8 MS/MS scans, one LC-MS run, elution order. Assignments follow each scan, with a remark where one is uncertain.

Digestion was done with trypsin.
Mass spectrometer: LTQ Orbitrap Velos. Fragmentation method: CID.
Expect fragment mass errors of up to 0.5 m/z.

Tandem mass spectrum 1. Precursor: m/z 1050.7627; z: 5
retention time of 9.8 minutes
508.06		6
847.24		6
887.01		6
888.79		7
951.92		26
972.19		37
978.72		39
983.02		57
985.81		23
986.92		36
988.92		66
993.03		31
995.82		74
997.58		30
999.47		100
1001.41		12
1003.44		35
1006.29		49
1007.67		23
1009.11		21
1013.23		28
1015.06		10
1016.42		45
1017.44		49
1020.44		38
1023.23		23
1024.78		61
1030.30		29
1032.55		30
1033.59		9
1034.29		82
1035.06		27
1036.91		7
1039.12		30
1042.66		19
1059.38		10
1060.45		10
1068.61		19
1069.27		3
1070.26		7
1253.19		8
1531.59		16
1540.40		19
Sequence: not identified

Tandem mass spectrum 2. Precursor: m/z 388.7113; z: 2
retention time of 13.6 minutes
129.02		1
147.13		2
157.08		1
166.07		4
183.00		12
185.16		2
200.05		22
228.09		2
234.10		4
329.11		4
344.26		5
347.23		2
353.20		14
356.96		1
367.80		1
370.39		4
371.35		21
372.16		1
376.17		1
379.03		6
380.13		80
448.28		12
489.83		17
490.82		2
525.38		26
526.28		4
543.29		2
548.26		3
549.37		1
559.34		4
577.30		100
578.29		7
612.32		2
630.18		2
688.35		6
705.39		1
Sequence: AQETLSK
Confidence in the match: firm, 99%
Mods: none | Calculated monoisotopic mass: 775.4076 Da | Intensity explained: 81%
Fragment annotation:
147.13 → y1
183.00 → b2-NH3
200.05 → b2
234.10 → y2
329.11 → b3
344.26 → y6-H2O²⁺
347.23 → y3
353.20 → y6²⁺
380.13 → prec-H2O²⁺
448.28 → y4
525.38 → b5-H2O
543.29 → b5
559.34 → y5-H2O
577.30 → y5
578.29 → y5 13C
612.32 → b6-H2O
630.18 → b6
688.35 → y6-NH3

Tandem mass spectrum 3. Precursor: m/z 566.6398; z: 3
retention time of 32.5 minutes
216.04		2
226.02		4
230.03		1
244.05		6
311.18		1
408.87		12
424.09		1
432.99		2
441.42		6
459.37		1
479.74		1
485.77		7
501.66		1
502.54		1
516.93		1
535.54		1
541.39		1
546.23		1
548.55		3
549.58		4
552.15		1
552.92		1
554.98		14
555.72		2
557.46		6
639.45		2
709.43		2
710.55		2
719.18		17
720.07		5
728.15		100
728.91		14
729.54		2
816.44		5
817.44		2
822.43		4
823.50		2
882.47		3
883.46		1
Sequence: NEPVKVNTPGSVSEIK
Confidence in the match: good, 90%
Mods: none | Calculated monoisotopic mass: 1696.8996 Da | Intensity explained: 66%
Fragment annotation:
216.04 → a2
226.02 → b2-H2O
244.05 → b2
408.87 → y8²⁺
485.77 → y14³⁺
719.18 → y7 or y14-H2O²⁺
728.15 → y14²⁺
816.44 → y8
817.44 → y8 13C
882.47 → b8
883.46 → b8 13C

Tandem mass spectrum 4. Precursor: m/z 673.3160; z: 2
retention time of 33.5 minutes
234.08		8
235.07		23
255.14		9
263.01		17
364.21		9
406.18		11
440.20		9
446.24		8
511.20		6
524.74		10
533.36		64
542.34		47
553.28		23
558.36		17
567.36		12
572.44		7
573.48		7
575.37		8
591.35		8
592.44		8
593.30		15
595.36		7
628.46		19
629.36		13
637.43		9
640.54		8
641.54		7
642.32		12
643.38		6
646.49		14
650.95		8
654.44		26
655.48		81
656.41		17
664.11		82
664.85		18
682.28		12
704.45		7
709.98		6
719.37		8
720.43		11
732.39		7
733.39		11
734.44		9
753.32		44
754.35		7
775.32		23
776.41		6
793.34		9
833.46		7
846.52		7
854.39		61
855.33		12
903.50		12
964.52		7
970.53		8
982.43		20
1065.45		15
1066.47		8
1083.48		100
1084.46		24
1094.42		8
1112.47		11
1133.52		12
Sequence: YVTQTAEFGDSK
Confidence in the match: firm, 99%
Mods: none | Calculated monoisotopic mass: 1344.6198 Da | Intensity explained: 59%
Fragment annotation:
234.08 → y2
235.07 → a2
263.01 → b2
364.21 → b3
406.18 → y4
533.36 → y10-H2O²⁺
542.34 → y10²⁺
553.28 → y5
575.37 → b5-H2O
593.30 → b5
664.11 → prec-H2O²⁺
682.28 → y6
753.32 → y7
754.35 → y7 13C
775.32 → b7-H2O
793.34 → b7
854.39 → y8
855.33 → y8 13C
964.52 → y9-H2O
982.43 → y9
1065.45 → y10-H2O
1083.48 → y10
1084.46 → y10 13C
1094.42 → b10-H2O
1112.47 → b10

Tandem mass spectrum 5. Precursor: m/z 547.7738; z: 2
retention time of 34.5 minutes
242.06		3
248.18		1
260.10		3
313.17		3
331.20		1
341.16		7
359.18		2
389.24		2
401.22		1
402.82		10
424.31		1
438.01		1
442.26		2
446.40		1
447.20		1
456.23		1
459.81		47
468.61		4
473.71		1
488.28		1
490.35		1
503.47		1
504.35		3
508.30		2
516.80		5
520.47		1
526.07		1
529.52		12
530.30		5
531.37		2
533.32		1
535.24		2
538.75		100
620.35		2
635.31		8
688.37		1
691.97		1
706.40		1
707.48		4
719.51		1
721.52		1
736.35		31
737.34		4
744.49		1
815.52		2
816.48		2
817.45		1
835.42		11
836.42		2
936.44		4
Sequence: TGTVTMDIEK
Confidence in the match: firm, 99%
Mods: none | Calculated monoisotopic mass: 1093.5325 Da | Intensity explained: 74%
Fragment annotation:
242.06 → b3-H2O
260.10 → b3
341.16 → b4-H2O
389.24 → y3
442.26 → b5-H2O
459.81 → y8-H2O²⁺
504.35 → y4
538.75 → prec-H2O²⁺
635.31 → y5
736.35 → y6
737.34 → y6 13C
835.42 → y7
836.42 → y7 13C
936.44 → y8

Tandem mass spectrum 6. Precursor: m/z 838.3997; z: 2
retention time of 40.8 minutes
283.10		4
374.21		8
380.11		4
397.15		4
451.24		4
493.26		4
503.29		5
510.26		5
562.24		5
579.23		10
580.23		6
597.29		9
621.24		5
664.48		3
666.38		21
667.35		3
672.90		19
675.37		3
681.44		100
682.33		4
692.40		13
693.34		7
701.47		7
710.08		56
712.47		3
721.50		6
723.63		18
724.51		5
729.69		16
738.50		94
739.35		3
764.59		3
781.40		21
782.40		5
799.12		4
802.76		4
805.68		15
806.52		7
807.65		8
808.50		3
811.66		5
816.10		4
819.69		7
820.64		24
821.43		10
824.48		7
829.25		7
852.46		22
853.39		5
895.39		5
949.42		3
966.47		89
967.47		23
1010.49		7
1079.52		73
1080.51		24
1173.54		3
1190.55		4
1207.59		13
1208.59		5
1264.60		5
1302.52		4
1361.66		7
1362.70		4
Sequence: AEGGPGQINADYEGGIK
Confidence in the match: firm, 99%
Mods: none | Calculated monoisotopic mass: 1674.7849 Da | Intensity explained: 74%
Fragment annotation:
374.21 → y4
451.24 → b6-H2O
503.29 → y5
579.23 → b7-H2O
597.29 → b7
666.38 → y6
667.35 → y6 13C
681.44 → y13²⁺
692.40 → b8-H2O
710.08 → y14²⁺
738.50 → y15²⁺
781.40 → y7
782.40 → y7 13C
824.48 → b9
852.46 → y8
853.39 → y8 13C
895.39 → b10
949.42 → y9-NH3
966.47 → y9
967.47 → y9 13C
1010.49 → b11
1079.52 → y10
1080.51 → y10 13C
1173.54 → b12
1190.55 → y11-NH3
1207.59 → y11
1208.59 → y11 13C
1264.60 → y12
1302.52 → b13
1361.66 → y13
1362.70 → y13 13C

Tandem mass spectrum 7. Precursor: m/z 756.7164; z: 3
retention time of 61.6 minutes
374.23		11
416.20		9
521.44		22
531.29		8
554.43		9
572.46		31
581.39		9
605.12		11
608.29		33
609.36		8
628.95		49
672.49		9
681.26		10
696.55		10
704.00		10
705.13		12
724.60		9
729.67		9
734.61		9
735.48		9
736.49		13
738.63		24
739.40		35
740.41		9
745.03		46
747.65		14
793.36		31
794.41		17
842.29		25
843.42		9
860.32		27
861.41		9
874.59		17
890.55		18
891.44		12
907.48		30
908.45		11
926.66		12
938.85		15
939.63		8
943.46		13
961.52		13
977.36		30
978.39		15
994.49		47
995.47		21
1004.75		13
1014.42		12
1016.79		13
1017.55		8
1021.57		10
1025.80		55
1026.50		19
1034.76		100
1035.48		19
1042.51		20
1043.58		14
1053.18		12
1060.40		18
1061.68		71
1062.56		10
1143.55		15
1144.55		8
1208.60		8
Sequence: TVSEATDGVTVTLSNGQSFNIK
Confidence in the match: firm, 99%
Mods: none | Calculated monoisotopic mass: 2267.1281 Da | Intensity explained: 56%
Fragment annotation:
374.23 → y3
554.43 → y10²⁺
572.46 → b12-H2O²⁺
581.39 → b12²⁺
605.12 → y11²⁺
608.29 → y5
609.36 → y5 13C
628.95 → b13-H2O²⁺
672.49 → b14-H2O²⁺
681.26 → b14²⁺
705.13 → y13²⁺
736.49 → y6
793.36 → y7
794.41 → y7 13C
860.32 → b9
861.41 → b9 13C
874.59 → b18²⁺
907.48 → y8
908.45 → y8 13C
926.66 → y18²⁺
961.52 → b10
994.49 → y9
995.47 → y9 13C
1034.76 → y20²⁺
1042.51 → b11-H2O
1043.58 → b11-H2O 13C
1060.40 → b11
1061.68 → b21²⁺
1143.55 → b12-H2O
1144.55 → b12-H2O 13C
1208.60 → y11

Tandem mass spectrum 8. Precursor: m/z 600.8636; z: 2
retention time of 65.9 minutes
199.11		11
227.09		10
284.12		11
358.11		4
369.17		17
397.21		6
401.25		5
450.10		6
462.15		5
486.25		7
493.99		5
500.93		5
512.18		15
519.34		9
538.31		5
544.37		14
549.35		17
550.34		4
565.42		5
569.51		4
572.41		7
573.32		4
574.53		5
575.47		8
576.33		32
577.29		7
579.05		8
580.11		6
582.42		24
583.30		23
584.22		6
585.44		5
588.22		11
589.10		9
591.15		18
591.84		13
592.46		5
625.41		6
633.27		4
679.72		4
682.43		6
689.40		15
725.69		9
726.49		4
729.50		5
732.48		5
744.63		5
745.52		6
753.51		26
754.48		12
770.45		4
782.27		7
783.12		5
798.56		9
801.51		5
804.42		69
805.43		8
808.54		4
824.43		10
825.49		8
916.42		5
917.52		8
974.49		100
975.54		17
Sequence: LLGIDLGGTTIK
Confidence in the match: firm, 99%
Mods: none | Calculated monoisotopic mass: 1199.7125 Da | Intensity explained: 53%
Fragment annotation:
199.11 → a2
227.09 → b2
284.12 → b3
369.17 → a4
397.21 → b4
462.15 → y4
512.18 → b5
519.34 → y5
544.37 → y11²⁺
576.33 → y6
577.29 → y6 13C
591.84 → prec-H2O²⁺
625.41 → b6
682.43 → b7
689.40 → y7
804.42 → y8
805.43 → y8 13C
917.52 → y9
974.49 → y10
975.54 → y10 13C